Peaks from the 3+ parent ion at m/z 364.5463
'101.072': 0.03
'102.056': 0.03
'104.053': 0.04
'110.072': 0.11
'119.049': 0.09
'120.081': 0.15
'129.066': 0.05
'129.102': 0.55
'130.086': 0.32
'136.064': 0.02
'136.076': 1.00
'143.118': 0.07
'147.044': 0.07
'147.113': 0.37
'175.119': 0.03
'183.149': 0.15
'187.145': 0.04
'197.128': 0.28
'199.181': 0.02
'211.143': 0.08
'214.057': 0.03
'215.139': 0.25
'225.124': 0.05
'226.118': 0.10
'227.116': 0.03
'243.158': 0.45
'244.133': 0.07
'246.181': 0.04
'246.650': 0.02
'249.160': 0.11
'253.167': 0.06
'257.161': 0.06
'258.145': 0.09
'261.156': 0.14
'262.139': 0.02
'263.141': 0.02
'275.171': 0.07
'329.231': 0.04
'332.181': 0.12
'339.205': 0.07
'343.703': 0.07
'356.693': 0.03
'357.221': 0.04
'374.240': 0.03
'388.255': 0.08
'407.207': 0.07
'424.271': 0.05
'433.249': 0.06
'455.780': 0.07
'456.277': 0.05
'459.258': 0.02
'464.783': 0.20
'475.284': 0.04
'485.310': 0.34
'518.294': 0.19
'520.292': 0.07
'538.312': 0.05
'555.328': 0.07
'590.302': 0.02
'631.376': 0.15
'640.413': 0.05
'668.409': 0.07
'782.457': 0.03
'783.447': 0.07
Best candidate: YSRLPTINK
Confidence in the match: 0.99
PTMs: none
Molecular formula: C49H82N14O14
Theoretical neutral mass: 1090.6135 Da
Share of listed intensity explained: 40%
Bond coverage: 7 of 8
Protein: Ral GTPase-activating protein subunit beta (Ralgapb, Q8BQZ4)
Location: 923-931
Organism: Mus musculus
Assigned peaks: 129.102: y1-H2O | 130.086: y1-NH3 | 136.076: imm. Y | 147.113: y1 | 244.133: y2-NH3 | 261.156: y2 | 374.240: y3 | 407.207: b3 | 455.780: y8-H2O²⁺ | 464.783: y8²⁺ | 475.284: y4 | 520.292: b4

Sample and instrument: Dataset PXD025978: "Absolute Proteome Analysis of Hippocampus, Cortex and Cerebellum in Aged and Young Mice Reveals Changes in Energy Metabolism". Origin (species): Mus musculus. Conditions of this sample: strain: C57BL/10J; extract: SDS lysate, MED FASP LysC and trypsin digest. Protease used: trypsin. Spectra were recorded on Q Exactive HF using HCD fragmentation.